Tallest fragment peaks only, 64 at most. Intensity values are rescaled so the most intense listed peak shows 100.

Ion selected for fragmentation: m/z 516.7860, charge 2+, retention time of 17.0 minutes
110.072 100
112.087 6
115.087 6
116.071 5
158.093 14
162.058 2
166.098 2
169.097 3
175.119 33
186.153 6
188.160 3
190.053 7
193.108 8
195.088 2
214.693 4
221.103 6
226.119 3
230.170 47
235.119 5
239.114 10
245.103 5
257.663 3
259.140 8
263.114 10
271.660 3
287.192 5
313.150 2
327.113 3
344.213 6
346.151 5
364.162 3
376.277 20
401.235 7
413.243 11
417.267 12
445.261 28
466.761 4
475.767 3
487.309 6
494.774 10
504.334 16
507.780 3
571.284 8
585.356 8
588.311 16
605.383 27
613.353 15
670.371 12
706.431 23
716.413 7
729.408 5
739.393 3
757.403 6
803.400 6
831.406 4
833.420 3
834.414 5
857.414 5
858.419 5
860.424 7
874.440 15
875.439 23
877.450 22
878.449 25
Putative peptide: [TMT6plex]-GGTPAGSTR, confident
Chemical formula: C39[13C]4H74N13[15N]O15
Theoretical neutral mass: 1031.5563 Da
Precursor mass error: +1.1 ppm
Explained intensity: 35%
Backbone bonds with an ion: 7 of 8
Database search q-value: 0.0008
Source protein: Dihydropyrimidinase-related protein 3 (Dpysl3, Q62188)
Order taken from the database: P4-A5
Matched peaks: 230.170 is tag ion | 175.119 is y(1) | 445.261 is b(3) | 588.311 is y(6) | 613.353 is b(5) | 158.093 is y(1)-17 | 670.371 is b(6) | 417.267 is a(3) | 571.284 is y(6)-17 | 259.140 is y(2)-17 | 585.356 is a(5) | 112.087 is immonium R-17 | 757.403 is b(7) | 344.213 is b(2) | 729.408 is a(7) | 287.192 is b(1) | 739.393 is b(7)-18 | 226.119 is int PAG | 507.780 is precursor-18^2 | 313.150 is int PAGS

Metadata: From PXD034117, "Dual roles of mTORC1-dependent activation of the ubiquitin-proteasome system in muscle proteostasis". Organism of origin: Mus musculus. Experimental condition: material: skeletal muscle. The peptides come from proteins digested with trypsin. For these measurements the instrument was Q Exactive HF.